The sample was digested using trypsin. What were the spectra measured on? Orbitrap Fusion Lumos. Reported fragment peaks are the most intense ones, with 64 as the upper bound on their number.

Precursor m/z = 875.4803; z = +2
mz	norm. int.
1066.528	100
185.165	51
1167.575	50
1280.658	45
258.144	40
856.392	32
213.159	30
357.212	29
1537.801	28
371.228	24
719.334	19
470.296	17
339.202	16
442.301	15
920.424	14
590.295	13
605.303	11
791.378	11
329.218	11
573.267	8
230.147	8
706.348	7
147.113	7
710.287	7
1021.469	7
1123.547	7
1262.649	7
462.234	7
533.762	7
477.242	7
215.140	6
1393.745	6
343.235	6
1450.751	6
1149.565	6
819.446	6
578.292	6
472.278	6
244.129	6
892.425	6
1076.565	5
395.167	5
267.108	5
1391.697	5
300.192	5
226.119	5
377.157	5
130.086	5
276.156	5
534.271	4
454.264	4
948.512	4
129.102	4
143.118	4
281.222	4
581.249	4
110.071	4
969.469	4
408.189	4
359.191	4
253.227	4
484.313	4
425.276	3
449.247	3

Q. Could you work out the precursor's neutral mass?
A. Subtract 1.00728 from the m/z and multiply the result by 2: 1748.946 Da.

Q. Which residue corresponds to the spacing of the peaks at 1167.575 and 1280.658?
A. The interval measures 113.083 and matches leucine or isoleucine (L/I), residue mass 113.084.

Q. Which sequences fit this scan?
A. IVSGIITPIHEQWEK
Match probability: 99%

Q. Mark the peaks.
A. H immonium = 110.071; y1-H2O = 129.102; y1-NH3 = 130.086; y1 = 147.113; a2 = 185.165; b2 = 213.159; internal IT = 215.140; internal VSG-H2O = 226.119; internal VSG = 244.129; y2-H2O = 258.144; internal HE = 267.108; y2 = 276.156; b3 = 300.192; a4 = 329.218; b4-H2O = 339.202; b4 = 357.212; internal SGII = 371.228; internal HEQ-H2O = 377.157; internal HEQ = 395.167; internal IITP = 425.276; a5 = 442.301; internal TPIH = 449.247; y3 = 462.234; b5 = 470.296; internal PIHE = 477.242; y8++ = 533.762; y4-NH3 = 573.267; internal HEQW = 581.249; y4 = 590.295; internal PIHEQ = 605.303; y5 = 719.334; internal PIHEQW = 791.378; y6 = 856.392; y7 = 969.469; y8 = 1066.528; y9-H2O = 1149.565; y9 = 1167.575; y10-H2O = 1262.649; y10 = 1280.658; y11 = 1393.745; y13 = 1537.801

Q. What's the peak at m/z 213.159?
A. At m/z 213.159: b2, corresponding to the first 2 residues (IV), charge 1+.

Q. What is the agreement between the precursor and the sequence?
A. Calc. m/z 875.4803, error 0.0 ppm.